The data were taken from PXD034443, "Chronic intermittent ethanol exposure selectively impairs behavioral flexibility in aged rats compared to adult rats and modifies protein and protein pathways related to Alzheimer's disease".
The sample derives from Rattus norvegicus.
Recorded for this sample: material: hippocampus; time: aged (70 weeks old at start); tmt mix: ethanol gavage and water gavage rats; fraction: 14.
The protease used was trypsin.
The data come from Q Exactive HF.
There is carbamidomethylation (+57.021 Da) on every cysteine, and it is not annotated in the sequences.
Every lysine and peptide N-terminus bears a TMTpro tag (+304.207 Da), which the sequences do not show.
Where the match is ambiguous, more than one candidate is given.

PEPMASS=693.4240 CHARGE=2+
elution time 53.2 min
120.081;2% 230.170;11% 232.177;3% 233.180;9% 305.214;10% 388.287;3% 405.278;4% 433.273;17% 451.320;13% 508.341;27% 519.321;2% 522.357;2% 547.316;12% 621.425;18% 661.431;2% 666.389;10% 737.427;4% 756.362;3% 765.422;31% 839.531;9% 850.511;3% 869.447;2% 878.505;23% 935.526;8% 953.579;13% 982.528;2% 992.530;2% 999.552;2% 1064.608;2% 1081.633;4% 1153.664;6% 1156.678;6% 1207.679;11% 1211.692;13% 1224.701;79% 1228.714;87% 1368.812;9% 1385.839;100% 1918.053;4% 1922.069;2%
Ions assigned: 451.32 -> y1; 508.34 -> y2; 621.43 -> y3; 839.53 -> y5; 953.58 -> y6; 433.27 -> b1; 547.32 -> b2; 765.42 -> b4; 878.51 -> b5; 935.53 -> b6; 405.28 -> a1; 519.32 -> a2; 666.39 -> a3; 737.43 -> a4; 850.51 -> a5; 1385.84 -> p; 120.08 -> imm(F); 305.21 -> intact tag
Sequence: QNFALGK
Match probability: 99%
Chemical formula: C51[13C]14H106N12[15N]4O16; Theoretical neutral mass: 1384.8324 Da; Precursor error: +0.8 ppm; Share of listed intensity explained: 54%; Bonds covered: 5 of 6; Order taken from the database: F3-A4